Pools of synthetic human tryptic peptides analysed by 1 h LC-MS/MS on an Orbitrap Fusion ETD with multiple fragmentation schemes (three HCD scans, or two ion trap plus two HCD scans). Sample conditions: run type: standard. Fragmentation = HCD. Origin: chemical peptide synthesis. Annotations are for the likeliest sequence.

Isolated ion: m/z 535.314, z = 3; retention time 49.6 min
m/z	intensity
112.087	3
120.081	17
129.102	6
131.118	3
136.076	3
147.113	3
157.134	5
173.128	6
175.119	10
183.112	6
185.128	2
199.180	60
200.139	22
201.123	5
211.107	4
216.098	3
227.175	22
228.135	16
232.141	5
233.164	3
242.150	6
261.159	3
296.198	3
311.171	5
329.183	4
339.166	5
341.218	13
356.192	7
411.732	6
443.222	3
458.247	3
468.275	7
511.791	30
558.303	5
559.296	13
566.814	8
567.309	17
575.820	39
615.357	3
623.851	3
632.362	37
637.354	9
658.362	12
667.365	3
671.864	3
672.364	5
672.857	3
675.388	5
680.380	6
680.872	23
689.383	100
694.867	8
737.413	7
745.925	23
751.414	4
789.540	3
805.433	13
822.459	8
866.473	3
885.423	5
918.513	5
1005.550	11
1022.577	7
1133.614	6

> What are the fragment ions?
112.09 = immonium R-NH3, 120.08 = immonium F, 173.13 = internal SL-CO, 175.12 = y1, 183.11 = internal SL-H2O, 199.18 = a2, 200.14 = internal LN-CO, 201.12 = internal SL, 216.10 = internal QS, 227.18 = b2, 228.14 = internal LN, 232.14 = y2, 233.16 = internal LF-CO, 242.15 = internal LQ, 261.16 = internal LF, 311.17 = internal LQS-H2O, 329.18 = internal LQS, 341.22 = b3, 356.19 = internal NLQ, 411.73 = y7++, 443.22 = internal NLQS, 458.25 = y4-NH3, 468.28 = y8++, 511.79 = y9++, 559.30 = y5-NH3, 566.81 = y10-H2O++, 567.31 = y10-NH3++, 575.82 = y10++, 623.85 = y11-NH3++, 632.36 = y11++, 658.36 = y6-NH3, 675.39 = y6, 680.38 = y12-H2O++, 680.87 = y12-NH3++, 689.38 = y12++, 737.41 = y13-NH3++, 745.93 = y13++, 805.43 = y7-NH3, 822.46 = y7, 918.51 = y8-NH3, 1005.55 = y9-NH3, 1022.58 = y9, 1133.61 = y10-NH3

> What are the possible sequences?
LLNLQSLFVTSRGR 0.99

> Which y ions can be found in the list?
y1, y2, y6, y7, y8, y9, y10, y11, y12 and y13.

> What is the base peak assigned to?
mz=689.383; ion=y12++; description=the last 12 residues (NLQSLFVTSRGR), charge 2+